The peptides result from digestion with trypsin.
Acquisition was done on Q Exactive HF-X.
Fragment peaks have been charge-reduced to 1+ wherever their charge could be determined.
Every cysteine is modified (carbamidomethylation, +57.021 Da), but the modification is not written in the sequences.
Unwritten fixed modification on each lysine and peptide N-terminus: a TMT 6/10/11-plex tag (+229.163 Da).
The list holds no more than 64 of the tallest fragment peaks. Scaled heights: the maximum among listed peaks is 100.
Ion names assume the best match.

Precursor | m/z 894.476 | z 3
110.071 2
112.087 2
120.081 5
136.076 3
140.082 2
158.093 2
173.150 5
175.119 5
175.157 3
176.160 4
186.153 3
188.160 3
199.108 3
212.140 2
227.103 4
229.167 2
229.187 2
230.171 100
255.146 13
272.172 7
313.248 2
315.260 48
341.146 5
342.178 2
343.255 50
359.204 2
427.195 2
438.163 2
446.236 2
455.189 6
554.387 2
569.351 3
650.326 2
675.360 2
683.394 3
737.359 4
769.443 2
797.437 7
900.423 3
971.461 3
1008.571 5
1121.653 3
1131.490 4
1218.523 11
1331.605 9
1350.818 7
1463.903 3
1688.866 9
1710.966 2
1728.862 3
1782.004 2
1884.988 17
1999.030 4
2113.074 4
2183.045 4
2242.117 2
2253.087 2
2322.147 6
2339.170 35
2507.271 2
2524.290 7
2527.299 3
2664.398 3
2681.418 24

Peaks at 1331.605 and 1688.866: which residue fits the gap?
A difference of 357.261 is observed; it matches lysine (K) with a TMT 6/10/11-plex tag, residue mass 357.258.

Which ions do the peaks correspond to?
175.119 y1, 272.172 y2, 359.204 y3, 446.236 y4, 650.326 y6, 737.359 y7, 900.423 y8, 971.461 y9, 1131.490 y10, 1218.523 y11, 1331.605 y12, 1688.866 y13, 1884.988 y15, 1999.030 y16, 2113.074 y17, 2242.117 y18, 2339.170 y19, 343.255 b1, 569.351 b3, 683.394 b4, 797.437 b5, 1350.818 b8, 1463.903 b9, 1710.966 b11, 1782.004 b12, 158.093 y1-NH3, 255.146 y2-NH3, 342.178 y3-NH3, 2322.147 y19-NH3, 315.260 a1, 769.443 a5, 2681.418 precursor, 199.108 int(PE-CO), 227.103 int(PE), 341.146 int(PEN), 455.189 int(PENN), 554.387 int(PVK), 112.087 immonium R-NH3, 120.081 immonium F, 136.076 immonium Y, 230.171 cleaved tag

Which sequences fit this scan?
IPENNPVKLSCAYSGFSSPR
Estimated probability: 99%

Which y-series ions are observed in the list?
y1, y2, y3, y4, y6, y7, y8, y9, y10, y11, y12, y13, y15, y16, y17, y18 and y19.

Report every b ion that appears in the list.
b1, b3, b4, b5, b8, b9, b11 and b12.

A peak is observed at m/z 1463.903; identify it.
The m/z 1463.903 peak is b9, meaning the first 9 residues (IPENNPVKL), charge 1+.

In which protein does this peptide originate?
Junctional adhesion molecule A (F11R, Q9Y624), residues 40 to 59.